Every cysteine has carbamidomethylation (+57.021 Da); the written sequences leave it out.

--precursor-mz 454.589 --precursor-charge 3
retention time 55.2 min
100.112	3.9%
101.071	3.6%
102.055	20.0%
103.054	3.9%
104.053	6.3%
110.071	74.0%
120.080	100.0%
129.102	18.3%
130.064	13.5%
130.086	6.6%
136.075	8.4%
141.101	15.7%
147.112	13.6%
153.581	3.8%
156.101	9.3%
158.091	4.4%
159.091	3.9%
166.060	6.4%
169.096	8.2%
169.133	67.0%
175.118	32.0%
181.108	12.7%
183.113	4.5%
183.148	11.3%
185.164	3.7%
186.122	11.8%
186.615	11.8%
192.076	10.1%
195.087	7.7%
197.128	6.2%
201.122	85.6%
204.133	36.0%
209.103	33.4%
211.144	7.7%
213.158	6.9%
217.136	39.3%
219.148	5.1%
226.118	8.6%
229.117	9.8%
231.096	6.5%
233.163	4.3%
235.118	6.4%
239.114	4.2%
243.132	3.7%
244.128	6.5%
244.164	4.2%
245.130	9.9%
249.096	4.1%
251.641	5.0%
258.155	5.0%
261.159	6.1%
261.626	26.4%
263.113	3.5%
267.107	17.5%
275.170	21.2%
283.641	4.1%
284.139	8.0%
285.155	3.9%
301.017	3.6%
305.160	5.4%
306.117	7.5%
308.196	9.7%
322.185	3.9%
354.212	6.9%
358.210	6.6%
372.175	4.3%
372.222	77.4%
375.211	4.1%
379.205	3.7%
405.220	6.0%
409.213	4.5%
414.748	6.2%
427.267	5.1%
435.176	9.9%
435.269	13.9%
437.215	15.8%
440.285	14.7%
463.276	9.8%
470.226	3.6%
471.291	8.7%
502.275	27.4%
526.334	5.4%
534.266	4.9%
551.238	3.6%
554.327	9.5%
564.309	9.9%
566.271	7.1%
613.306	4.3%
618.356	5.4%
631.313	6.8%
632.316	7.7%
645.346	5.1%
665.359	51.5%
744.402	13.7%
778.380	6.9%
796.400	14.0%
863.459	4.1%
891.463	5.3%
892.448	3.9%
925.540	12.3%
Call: DIAHPPLFVPAGK, near certain
Modified residues: none | Elemental formula: C65H100N16O16 | Calculated monoisotopic mass: 1360.7503 Da | Explained intensity: 46% | Bond coverage: 10 of 12 | Source protein: HlyC/CorC family transporter (NITMOv2_2300, A0A0K2GCM9)
Matched peaks: 110.071: imm(H), 120.080: imm(F), 129.102: y1-H2O, 130.086: y1-NH3, 147.112: y1, 186.122: y2-H2O, 186.615: y4++, 201.122: a2, 204.133: y2, 226.118: int PAG, 229.117: b2, 275.170: y3, 308.196: int PPL, 322.185: int IAH, 354.212: y4-H2O, 358.210: int PLF, 372.222: y4, 414.748: y8++, 437.215: b4, 463.276: y9++, 471.291: y5, 534.266: b5, 554.327: int PPLFV, 613.306: b6-H2O, 618.356: y6, 631.313: b6, 744.402: b7, 891.463: b8, 925.540: y9

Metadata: Sample source (organism): Nitrospira moscoviensis. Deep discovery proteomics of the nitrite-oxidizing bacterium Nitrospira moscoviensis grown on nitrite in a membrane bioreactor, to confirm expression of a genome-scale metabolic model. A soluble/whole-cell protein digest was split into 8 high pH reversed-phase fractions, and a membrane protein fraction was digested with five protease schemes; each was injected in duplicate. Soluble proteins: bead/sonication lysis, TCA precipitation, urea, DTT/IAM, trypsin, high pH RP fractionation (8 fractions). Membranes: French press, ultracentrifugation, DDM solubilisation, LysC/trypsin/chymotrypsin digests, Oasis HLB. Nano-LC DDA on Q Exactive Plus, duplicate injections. Conditions of this sample: run type: fraction series; strain: M-1; genome: NZ_CP011801.1; material: cells; medium: NOB mineral salts medium with nitrite; setting: membrane bioreactor, steady state; extract: soluble protein fraction, high pH reversed-phase fractionated; fraction: high pH fraction 6. Digestion was done with trypsin.